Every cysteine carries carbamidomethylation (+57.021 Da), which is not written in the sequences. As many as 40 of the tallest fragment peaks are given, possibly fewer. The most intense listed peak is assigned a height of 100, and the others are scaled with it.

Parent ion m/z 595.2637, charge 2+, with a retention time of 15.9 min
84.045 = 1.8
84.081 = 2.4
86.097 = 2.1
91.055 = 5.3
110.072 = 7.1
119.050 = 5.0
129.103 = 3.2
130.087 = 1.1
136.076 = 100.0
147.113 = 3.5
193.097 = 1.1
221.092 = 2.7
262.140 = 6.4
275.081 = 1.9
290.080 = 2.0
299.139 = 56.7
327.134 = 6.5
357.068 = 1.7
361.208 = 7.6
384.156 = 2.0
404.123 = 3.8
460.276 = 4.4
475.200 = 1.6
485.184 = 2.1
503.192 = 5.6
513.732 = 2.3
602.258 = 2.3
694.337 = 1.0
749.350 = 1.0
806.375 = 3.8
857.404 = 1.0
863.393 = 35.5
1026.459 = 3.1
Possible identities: {"YYGGCEVVDK": 0.99}
Modifications: only the fixed ones | Mass error: +0.6 ppm | Matched intensity: 88% | Cleavages seen: 8 of 9 | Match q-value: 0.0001 | Source protein: Serine hydroxymethyltransferase (glyA, P56089) | Location: 61-70 | Species: Helicobacter pylori | Neutral mass: 1188.513 Da | Residues the ladder does not order: C5-E6
Identified fragments: 84.045 = Imm-E-H2O; 84.081 = Imm-K-NH3; 129.103 = y1-H2O; 130.087 = y1-NH3; 136.076 = Imm-Y; 147.113 = y1; 193.097 = internal YG-CO; 221.092 = internal YG; 262.140 = y2; 275.081 = internal GGC; 290.080 = internal CE; 299.139 = a2; 327.134 = b2; 361.208 = y3; 384.156 = b3; 404.123 = internal GGCE; 460.276 = y4; 513.732 = y9++; 749.350 = y6; 806.375 = y7; 863.393 = y8; 1026.459 = y9

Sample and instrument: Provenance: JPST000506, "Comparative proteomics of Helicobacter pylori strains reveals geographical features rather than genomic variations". Sample conditions: organism: Helicobacter pylori. The protease used was trypsin.